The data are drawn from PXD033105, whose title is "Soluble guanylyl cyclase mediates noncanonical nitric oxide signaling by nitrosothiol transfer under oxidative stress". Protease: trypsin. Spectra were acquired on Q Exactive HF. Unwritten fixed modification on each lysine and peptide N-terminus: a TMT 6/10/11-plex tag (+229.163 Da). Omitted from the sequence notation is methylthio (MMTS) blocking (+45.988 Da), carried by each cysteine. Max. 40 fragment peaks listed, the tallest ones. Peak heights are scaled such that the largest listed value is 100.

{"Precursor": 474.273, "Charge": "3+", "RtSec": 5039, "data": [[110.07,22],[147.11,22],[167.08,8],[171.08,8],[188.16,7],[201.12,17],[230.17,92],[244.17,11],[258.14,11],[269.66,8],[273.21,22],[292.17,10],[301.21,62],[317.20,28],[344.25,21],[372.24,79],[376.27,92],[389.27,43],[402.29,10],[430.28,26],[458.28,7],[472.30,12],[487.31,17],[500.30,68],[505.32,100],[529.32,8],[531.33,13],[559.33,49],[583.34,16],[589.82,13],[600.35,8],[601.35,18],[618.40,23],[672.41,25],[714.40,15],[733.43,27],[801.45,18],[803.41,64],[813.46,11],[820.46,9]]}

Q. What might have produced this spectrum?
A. {"AAQTSDLEK": "near certain"}

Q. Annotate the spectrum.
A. {"y1": 376.27, "y2": 505.32, "y3": 618.40, "y4": 733.43, "y5": 820.46, "b1": 301.21, "b2": 372.24, "b3": 500.30, "b4": 601.35, "b6": 803.41, "y2-H2O": 487.31, "b4-H2O": 583.34, "a1": 273.21, "a2": 344.25, "a3": 472.30, "intact tag": 230.17}

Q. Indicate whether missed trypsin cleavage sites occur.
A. There are none.

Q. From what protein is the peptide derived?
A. Transaldolase (Taldo1, Q9EQS0, Rattus norvegicus), residues 278 to 286.

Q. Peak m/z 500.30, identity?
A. The peak at m/z 500.30 is b3: the first 3 residues (AAQ), charge 1+.